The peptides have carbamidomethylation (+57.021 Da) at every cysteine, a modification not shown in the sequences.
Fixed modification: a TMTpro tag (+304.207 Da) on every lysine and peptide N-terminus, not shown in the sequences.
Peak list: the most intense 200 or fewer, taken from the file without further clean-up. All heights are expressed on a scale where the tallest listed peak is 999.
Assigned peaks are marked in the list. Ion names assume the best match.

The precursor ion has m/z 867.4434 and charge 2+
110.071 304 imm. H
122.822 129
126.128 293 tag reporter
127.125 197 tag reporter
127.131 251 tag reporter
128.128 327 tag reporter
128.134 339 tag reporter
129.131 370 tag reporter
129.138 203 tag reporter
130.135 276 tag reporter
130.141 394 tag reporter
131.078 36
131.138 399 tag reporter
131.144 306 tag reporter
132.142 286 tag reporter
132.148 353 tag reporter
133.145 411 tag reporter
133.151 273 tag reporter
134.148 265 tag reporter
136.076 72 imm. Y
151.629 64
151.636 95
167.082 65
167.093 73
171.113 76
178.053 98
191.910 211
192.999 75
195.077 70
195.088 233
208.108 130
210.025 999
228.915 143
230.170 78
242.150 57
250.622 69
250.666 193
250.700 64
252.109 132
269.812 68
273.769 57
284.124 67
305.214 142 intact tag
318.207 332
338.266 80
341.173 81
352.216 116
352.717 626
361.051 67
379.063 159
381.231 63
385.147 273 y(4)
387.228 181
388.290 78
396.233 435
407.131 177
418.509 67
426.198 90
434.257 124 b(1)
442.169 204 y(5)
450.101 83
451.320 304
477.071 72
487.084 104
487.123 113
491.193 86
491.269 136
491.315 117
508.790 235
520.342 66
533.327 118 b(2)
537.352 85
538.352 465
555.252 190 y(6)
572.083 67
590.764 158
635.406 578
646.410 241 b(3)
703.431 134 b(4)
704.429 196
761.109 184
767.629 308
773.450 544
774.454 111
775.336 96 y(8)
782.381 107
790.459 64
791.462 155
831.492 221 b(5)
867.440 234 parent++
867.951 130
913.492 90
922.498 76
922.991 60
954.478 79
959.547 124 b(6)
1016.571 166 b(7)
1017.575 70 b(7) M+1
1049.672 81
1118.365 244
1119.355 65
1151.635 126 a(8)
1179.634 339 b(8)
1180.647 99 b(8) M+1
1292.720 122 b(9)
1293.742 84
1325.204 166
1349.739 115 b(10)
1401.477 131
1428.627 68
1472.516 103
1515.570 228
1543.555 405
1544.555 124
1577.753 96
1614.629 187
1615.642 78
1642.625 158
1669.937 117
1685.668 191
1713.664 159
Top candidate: EVLGQQGYIGHGGD (0.99)
Calculated monoisotopic mass: 1732.8705 Da; Error: +1.0 ppm; Matched intensity: 39%; From protein: Tripartite motif-containing protein 46 (Trim46, Q7TNM2); Residues: 59-72

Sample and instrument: Taxonomy: Mus musculus. Sample conditions: material: whole brain; time: postnatal day 21; extract: phosphopeptide immunoaffinity enrichment. Digestion enzyme: trypsin. These are HCD spectra acquired on Orbitrap Fusion.